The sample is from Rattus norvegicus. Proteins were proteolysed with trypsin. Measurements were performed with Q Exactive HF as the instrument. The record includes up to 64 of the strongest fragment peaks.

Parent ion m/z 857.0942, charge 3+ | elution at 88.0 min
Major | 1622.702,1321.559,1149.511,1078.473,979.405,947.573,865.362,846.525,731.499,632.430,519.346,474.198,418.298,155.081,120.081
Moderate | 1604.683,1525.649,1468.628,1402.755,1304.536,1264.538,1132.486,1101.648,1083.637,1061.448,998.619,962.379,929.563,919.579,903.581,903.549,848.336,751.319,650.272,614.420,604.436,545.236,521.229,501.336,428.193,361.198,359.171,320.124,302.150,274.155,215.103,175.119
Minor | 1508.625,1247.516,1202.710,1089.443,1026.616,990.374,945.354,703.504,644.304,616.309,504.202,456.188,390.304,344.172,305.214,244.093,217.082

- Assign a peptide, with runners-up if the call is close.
  [TMTpro]-LTIVDTPGFGDAVNNTEC[Carbamidomethyl]WR
Certainty: 0.99
Next best: none

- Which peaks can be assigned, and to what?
  846.525 = b5 | 979.405 = y7 | 632.430 = b3 | 947.573 = b6 | 731.499 = b4 | 1321.559 = y11 | 519.346 = b2 | 1149.511 = y9 | 1622.702 = y14 | 1078.473 = y8 | 474.198 = internal PGFGD | 120.081 = immonium F | 865.362 = y6 | 155.081 = internal PG | 418.298 = b1 | 929.563 = b6-18 | 751.319 = y5 | 521.229 = y3 | 962.379 = y7-17 | 1525.649 = y13 | 1264.538 = y10 | 175.119 = y1 | 614.420 = b3-18 | 1101.648 = b8 | 650.272 = y4 | 1468.628 = y12 | 604.436 = a3 | 501.336 = b2-18 | 361.198 = y2 | 919.579 = a6 | 1083.637 = b8-18 | 1604.683 = y14-18 | 545.236 = internal PGFGDA | 302.150 = internal PGF | 215.103 = internal VD | 359.171 = internal PGFG | 1304.536 = y11-17 | 848.336 = y6-17 | 1402.755 = b11-18 | 320.124 = internal FGD | 1132.486 = y9-17 | 1061.448 = y8-17 | 390.304 = a1 | 504.202 = y3-17 | 305.214 = tag ion | 1026.616 = b7-18 | 703.504 = a4 | 344.172 = y2-17 | 244.093 = internal GDA | 217.082 = internal DT | 1508.625 = y13-17 | 1247.516 = y10-17

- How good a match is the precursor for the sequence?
  With a calculated m/z of 857.0941, the error comes to +0.2 ppm.

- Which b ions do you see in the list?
  b1, b2, b3, b4, b5, b6 and b8.

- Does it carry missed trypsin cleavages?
  No.

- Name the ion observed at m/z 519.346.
  That peak, m/z 519.346, is b2: the first 2 residues (LT), charge 1+.